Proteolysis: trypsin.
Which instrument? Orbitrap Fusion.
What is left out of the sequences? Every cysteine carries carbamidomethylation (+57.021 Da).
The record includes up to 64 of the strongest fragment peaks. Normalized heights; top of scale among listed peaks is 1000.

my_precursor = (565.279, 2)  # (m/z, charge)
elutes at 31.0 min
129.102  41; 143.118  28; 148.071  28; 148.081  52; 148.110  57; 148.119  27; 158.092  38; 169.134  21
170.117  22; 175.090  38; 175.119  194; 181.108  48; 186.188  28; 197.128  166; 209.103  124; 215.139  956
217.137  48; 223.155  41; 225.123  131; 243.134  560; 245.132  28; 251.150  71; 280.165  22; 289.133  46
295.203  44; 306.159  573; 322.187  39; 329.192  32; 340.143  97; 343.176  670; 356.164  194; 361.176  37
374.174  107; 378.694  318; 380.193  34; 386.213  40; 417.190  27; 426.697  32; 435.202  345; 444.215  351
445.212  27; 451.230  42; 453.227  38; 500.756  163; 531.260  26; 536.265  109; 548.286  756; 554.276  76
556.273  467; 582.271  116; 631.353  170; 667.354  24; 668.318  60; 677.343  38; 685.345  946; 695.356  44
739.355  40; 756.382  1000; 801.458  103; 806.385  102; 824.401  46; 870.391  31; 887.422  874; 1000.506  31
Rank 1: ELMAHLEMR
Estimated confidence: 99%
PTMs: none
Theoretical neutral mass: 1128.5420 Da
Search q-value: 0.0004
Peak identities: y1-NH3 (158.092); y1 (175.119); AH-CO internal (181.108); AH internal (209.103); a2 (215.139); LM-CO internal (217.137); HL-CO internal (223.155); b2-H2O (225.123); b2 (243.134); LM internal (245.132); HL internal (251.150); y2-NH3 (289.133); y2 (306.159); AHL internal (322.187); MAH internal (340.143); y5++ (343.176); b3-H2O (356.164); b3 (374.174); y6++ (378.694); HLE internal (380.193); y3-H2O (417.190); y3 (435.202); y7++ (444.215); b4 (445.212); AHLE internal (451.230); LMAH internal (453.227); y8++ (500.756); y4-NH3 (531.260); y4 (548.286); a5 (554.276); prec-H2O++ (556.273); b5 (582.271); y5-NH3 (668.318); b6-H2O (677.343); y5 (685.345); b6 (695.356); y6-NH3 (739.355); y6 (756.382); b7-H2O (806.385); b7 (824.401); y7-NH3 (870.391); y7 (887.422); y8 (1000.506)